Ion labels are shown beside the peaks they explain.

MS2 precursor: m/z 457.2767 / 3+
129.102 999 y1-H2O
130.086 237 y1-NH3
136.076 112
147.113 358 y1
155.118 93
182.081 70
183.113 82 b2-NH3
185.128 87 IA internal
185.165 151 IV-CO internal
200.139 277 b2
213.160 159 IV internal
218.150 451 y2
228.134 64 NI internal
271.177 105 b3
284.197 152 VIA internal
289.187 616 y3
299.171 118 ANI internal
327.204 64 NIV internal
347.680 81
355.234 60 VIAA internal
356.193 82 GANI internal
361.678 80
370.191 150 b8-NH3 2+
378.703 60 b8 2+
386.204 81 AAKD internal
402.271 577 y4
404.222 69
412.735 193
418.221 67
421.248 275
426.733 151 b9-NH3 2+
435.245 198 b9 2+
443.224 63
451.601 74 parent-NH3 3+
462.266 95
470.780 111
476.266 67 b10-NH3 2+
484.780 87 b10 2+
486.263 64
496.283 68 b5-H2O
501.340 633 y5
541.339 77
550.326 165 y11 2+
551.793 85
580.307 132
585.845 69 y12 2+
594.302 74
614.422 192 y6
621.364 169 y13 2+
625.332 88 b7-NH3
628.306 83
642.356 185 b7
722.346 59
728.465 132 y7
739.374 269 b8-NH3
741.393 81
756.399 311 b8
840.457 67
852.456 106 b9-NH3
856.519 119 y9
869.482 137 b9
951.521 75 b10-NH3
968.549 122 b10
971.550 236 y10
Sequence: KAAKDGANIVIAAK
Confidence: very high, 99%
Lower-ranked matches: none close
Modifications: none | Calculated monoisotopic mass: 1368.8089 Da | Mass error: -0.5 ppm | Intensity explained: 81% | Backbone bonds with an ion: 12 of 13 | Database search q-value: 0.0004 | Source protein: Hydroxysteroid dehydrogenase-like protein 2 (HSDL2, Q6YN16) | Location: 29-42 | Order taken from the database: G6-A7

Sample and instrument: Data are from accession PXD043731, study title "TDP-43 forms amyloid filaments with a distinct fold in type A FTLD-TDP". Sample source (organism): Homo sapiens. Proteins were digested with chymotrypsin. The spectra come from Orbitrap Eclipse, and fragmentation was by HCD.